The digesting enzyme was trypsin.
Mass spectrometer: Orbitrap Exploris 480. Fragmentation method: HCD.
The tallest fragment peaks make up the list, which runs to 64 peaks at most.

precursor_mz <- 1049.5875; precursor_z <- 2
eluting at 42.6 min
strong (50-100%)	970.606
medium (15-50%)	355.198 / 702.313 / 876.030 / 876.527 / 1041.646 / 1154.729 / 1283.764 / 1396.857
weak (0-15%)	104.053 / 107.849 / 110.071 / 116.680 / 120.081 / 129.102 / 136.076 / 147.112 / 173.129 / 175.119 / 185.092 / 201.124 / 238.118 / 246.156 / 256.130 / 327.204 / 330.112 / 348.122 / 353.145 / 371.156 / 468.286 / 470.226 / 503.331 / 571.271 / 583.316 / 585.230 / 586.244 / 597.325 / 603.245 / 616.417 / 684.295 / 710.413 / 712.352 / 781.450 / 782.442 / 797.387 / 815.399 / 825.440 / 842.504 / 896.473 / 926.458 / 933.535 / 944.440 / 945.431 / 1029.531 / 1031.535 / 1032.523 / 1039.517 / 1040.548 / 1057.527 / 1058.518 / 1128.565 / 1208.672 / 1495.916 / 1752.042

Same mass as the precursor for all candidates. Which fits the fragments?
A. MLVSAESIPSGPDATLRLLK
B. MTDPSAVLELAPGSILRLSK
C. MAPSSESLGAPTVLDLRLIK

Answer B: MTDPSAVLELAPGSILRLSK. Tally of matched b and y ions: 1 for A, 18 for B and 3 for C.

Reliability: high, 99%
Peak labels:
147.112 y1
503.331 y4
616.417 y5
970.606 y9
1041.646 y10
1154.729 y11
1283.764 y12
1396.857 y13
1495.916 y14
876.030 y17(2+)
933.535 y18(2+)
348.122 b3
603.245 b6
702.313 b7
815.399 b8
944.440 b9
1057.527 b10
1128.565 b11
129.102 y1-H2O
330.112 b3-H2O
585.230 b6-H2O
684.295 b7-H2O
797.387 b8-H2O
1039.517 b10-H2O
1029.531 a10
173.129 internal SI-CO
185.092 internal PS
201.124 internal SI
238.118 internal PSA-H2O
256.130 internal PSA
355.198 internal PSAV
371.156 internal DPSA
468.286 internal PSAVL
597.325 internal PSAVLE
104.053 imm. M
876.527 y17(2+) iso1